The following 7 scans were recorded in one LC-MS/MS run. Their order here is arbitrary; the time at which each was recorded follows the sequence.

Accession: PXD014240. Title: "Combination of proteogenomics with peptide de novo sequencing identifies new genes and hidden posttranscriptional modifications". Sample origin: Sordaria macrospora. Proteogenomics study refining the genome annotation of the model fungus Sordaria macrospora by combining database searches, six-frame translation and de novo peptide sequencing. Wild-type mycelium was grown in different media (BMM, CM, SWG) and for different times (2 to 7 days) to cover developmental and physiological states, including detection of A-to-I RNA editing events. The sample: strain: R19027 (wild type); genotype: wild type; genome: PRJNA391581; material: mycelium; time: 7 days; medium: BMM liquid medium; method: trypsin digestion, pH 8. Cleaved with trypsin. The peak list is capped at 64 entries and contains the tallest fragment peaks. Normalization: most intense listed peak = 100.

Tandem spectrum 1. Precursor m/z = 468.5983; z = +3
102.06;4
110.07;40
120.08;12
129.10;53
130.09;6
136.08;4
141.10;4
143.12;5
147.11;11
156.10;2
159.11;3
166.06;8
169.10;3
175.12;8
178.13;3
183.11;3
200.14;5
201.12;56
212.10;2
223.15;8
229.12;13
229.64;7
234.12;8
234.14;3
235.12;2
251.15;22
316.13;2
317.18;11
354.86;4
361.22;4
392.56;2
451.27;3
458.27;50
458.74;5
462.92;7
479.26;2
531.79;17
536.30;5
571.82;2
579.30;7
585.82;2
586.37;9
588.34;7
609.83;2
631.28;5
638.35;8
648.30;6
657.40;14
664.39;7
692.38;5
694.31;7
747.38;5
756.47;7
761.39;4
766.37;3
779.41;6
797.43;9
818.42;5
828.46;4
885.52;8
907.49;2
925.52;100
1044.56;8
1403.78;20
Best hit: KGFWEVAKPSVR (confidence 0.99)
Interpreted peaks: imm E 102.06; imm F 120.08; b2-NH3 169.10; y1 175.12; y4^2 229.64; y3 361.22; y4 458.27; parent-NH3^3 462.92; y9^2 536.30; y5 586.37; y10^2 609.83; b5-NH3 631.28; y11^2 638.35; b5 648.30; y6 657.40; b6 747.38; y7 756.47; b7 818.42; y8 885.52; parent 1403.78
Retention time: 30.3 min

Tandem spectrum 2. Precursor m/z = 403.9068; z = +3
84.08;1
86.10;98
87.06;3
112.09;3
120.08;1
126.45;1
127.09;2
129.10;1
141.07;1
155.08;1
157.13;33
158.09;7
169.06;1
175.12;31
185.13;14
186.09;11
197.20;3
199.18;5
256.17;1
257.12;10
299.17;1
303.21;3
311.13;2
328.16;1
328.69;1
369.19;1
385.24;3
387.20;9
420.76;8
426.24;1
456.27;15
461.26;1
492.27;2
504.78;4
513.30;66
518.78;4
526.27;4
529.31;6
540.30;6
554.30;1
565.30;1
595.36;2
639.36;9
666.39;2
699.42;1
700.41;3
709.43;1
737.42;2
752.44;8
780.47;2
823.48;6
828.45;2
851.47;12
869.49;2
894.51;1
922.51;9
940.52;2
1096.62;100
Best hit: LANAALLRPDR (confidence 0.99)
Interpreted peaks: imm L/I 86.10; imm N 87.06; imm R-NH3 112.09; a2 157.13; y1-NH3 158.09; y1 175.12; b2 185.13; int(AN) 186.09; int(AAL) 256.17; int(ANA) 257.12; b3 299.17; int(ANAA) 328.16; y5^2 328.69; y3-H2O 369.19; y6^2 385.24; y3 387.20; y7^2 420.76; y8^2 456.27; y9-NH3^2 504.78; y9^2 513.30; y4-NH3 526.27; y10-NH3^2 540.30; y5-NH3 639.36; y6-NH3 752.44; y7-NH3 823.48; y8-NH3 894.51; y10 1096.62
Retention time: 25.9 min

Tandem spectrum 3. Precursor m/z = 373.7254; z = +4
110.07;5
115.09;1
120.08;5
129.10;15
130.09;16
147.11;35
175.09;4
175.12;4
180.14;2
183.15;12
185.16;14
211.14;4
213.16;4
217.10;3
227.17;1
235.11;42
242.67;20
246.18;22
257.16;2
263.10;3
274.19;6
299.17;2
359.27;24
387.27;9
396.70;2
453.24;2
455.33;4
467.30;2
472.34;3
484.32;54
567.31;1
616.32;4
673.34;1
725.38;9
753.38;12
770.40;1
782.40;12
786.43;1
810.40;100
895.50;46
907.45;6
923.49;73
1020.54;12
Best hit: GTRGPFHGIPIIVK (confidence 0.99)
Interpreted peaks: imm H 110.07; imm F 120.08; y1-H2O 129.10; y1-NH3 130.09; y1 147.11; y3^2 180.14; int(IP-CO) 183.15; int(IV-CO) 185.16; int(IP) 211.14; int(IV) 213.16; int(II) 227.17; y2 246.18; y3 359.27; b8-H2O^2 396.70; b9-H2O^2 453.24; y4 472.34; b11^2 567.31; b6 616.32; a7 725.38; b7 753.38; a8 782.40; b8 810.40; b9 923.49; b10 1020.54
Retention time: 41.8 min

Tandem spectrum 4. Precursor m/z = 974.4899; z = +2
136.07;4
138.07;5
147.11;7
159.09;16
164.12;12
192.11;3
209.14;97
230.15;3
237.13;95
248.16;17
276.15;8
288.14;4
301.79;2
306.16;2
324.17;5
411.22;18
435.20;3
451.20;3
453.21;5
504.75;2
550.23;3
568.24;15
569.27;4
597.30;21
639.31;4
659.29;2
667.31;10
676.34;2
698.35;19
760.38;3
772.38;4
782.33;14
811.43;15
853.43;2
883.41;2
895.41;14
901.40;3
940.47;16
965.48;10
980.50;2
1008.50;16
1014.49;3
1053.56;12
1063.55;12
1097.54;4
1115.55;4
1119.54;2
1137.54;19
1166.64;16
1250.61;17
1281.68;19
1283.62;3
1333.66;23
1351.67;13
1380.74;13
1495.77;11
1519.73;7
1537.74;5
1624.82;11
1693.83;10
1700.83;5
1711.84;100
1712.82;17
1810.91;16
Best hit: HVSEDVDLLELTWYTK (confidence 0.99)
Interpreted peaks: y1 147.11; imm W 159.09; a2 209.14; y2-H2O 230.15; b2 237.13; y2 248.16; b3-H2O 306.16; b3 324.17; y3 411.22; b4-H2O 435.20; int(TWY) 451.20; b4 453.21; b9^2 504.75; b5 568.24; b10^2 569.27; y4 597.30; a6 639.31; b6 667.31; b12^2 676.34; y5 698.35; b7 782.33; y6 811.43; b8 895.41; y7 940.47; parent-H2O^2 965.48; a9 980.50; b9 1008.50; y8 1053.56; b10 1137.54; y9 1166.64; y10 1281.68; b12-H2O 1333.66; b12 1351.67; y11 1380.74; y12 1495.77; b13-H2O 1519.73; b13 1537.74; y13 1624.82; y14-H2O 1693.83; b14 1700.83; y14 1711.84; y15 1810.91
Retention time: 75.9 min

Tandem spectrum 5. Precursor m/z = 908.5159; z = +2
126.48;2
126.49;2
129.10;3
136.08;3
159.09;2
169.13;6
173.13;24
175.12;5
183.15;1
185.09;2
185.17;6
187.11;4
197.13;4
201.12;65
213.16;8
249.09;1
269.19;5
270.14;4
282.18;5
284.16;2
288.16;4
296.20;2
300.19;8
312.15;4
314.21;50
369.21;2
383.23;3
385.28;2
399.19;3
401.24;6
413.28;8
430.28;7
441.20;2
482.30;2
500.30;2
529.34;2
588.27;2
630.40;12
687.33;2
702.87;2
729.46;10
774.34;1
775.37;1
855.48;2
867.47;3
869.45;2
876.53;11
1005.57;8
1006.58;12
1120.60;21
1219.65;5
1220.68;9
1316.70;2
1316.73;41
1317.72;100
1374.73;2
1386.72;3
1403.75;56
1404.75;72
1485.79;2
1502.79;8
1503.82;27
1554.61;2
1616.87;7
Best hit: TVLVSPVDEFVTVALAR (confidence 0.99)
Interpreted peaks: int(PV-CO) 169.13; a2 173.13; y1 175.12; int(SP) 185.09; int(VL-CO) 185.17; int(VS) 187.11; int(PV) 197.13; b2 201.12; int(VL) 213.16; int(LVS-H2O) 282.18; int(VSP) 284.16; b3-H2O 296.20; int(LVS) 300.19; int(PVD) 312.15; b3 314.21; int(VSPV) 383.23; a4 385.28; int(SPVD) 399.19; b4 413.28; y4 430.28; int(PVDE) 441.20; b5-H2O 482.30; b5 500.30; y5 529.34; int(PVDEF) 588.27; y6 630.40; int(PVDEFV) 687.33; y7 729.46; y8 876.53; y9 1005.57; y10 1120.60; y11 1219.65; y12 1316.73; y13-NH3 1386.72; y13 1403.75; y13 isotope 1404.75; y14-NH3 1485.79; y14 1502.79
Retention time: 98.8 min

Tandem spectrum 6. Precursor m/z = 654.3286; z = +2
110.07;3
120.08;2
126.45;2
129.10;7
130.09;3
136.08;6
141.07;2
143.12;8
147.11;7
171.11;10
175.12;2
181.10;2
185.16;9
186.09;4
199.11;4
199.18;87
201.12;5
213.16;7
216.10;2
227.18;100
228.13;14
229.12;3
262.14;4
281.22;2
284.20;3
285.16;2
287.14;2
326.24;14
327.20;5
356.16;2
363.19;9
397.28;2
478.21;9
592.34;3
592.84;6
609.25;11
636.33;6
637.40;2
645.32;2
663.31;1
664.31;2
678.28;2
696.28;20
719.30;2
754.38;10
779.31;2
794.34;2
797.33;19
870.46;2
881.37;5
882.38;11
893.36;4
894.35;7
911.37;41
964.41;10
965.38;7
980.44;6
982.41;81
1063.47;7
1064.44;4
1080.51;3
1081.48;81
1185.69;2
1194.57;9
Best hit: ILVANTSMDTDK (confidence 0.99)
Interpreted peaks: y1-H2O 129.10; y1-NH3 130.09; int(VA-CO) 143.12; y1 147.11; int(VA) 171.11; int(LV-CO) 185.16; int(AN) 186.09; a2 199.18; int(LV) 213.16; int(NT) 216.10; b2 227.18; y2 262.14; int(LVA) 284.20; int(VAN) 285.16; int(ANT) 287.14; b3 326.24; y3 363.19; b4 397.28; y4 478.21; y5 609.25; parent-H2O^2 645.32; y6-H2O 678.28; y6 696.28; y7-H2O 779.31; y7 797.33; y8-H2O 893.36; y8-NH3 894.35; y8 911.37; y9-H2O 964.41; y9-NH3 965.38; y9 982.41; y10-H2O 1063.47; y10 1081.48; y11 1194.57
Retention time: 31.3 min

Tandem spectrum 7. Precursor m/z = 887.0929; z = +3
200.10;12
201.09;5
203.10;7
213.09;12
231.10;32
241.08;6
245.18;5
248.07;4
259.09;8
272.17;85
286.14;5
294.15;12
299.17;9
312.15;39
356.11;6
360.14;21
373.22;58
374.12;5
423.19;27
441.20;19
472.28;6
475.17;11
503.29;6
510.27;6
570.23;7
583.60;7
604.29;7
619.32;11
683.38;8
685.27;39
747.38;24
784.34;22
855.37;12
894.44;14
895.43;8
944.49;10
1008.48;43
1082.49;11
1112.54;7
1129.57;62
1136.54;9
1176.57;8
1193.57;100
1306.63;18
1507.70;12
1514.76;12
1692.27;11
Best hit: (pyro)-QVTEEDVAQVAEALGQNFQM(ox)VTPR (confidence 0.99)
Interpreted peaks: int(AQ) 200.10; int(AE) 201.09; int(TE-H2O) 213.09; int(TE) 231.10; y2 272.17; int(DVA) 286.14; b3-H2O 294.15; int(VAQ) 299.17; b3 312.15; int(TEE) 360.14; y3 373.22; int(EED) 374.12; b4-H2O 423.19; b4 441.20; y4 472.28; b5 570.23; y5 619.32; y6-CH4SO 683.38; b6 685.27; y6 747.38; b7 784.34; b8 855.37; y7 894.44; y8-CH4SO 944.49; y8 1008.48; b10 1082.49; y10-CH4SO 1129.57; y9 1136.54; y10-NH3 1176.57; y10 1193.57; y11 1306.63
Retention time: 116.0 min